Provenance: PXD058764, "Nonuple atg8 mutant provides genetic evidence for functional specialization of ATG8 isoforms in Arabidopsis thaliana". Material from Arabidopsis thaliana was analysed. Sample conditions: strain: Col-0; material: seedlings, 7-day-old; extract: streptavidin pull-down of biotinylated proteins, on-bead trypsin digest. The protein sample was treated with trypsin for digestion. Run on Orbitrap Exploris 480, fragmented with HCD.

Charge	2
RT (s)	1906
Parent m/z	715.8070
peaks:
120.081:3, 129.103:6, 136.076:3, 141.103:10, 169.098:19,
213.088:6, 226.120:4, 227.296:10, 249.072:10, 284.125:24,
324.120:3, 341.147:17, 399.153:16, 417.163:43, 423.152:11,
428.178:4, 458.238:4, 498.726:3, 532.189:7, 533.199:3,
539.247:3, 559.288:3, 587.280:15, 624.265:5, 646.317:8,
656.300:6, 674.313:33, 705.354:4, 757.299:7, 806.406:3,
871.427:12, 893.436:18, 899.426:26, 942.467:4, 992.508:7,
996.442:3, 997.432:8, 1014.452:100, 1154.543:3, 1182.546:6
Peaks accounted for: 249.072 = y2+ +DD; 417.163 = y4+ +PA; 532.189 = y5+ +D; 757.299 = y7+ +PQ; 458.238 = b4+; 587.280 = b5+ +E; 674.313 = b6+ +S; 899.426 = b8+ +PQ; 1014.452 = b9+ +D; 1182.546 = b11+ +PA; 399.153 = y4-H2O+; 656.300 = b6-H2O+; 996.442 = b9-H2O+; 997.432 = b9-NH3+; 498.726 = b9-H2O++; 559.288 = a5+; 646.317 = a6+; 871.427 = a8+; 1154.543 = a11+; 141.103 = int. PA-CO; 169.098 = int. PA; 213.088 = int. DP; 226.120 = int. PQ; 284.125 = int. DPA; 341.147 = int. PQD; 428.178 = int. SPQD; 624.265 = int. PQDPAD
Possible sequences:
1. RTAEESPQDPADD - 0.99
Mods: none; Elemental formula: C56H87N17O27; Error: +2.6 ppm; Explained intensity: 84%; Bond coverage: 6 of 12; Observed mass: 1429.599 Da; Order not fixed by the main ion series: R1-E4, P7-Q8, P10-A11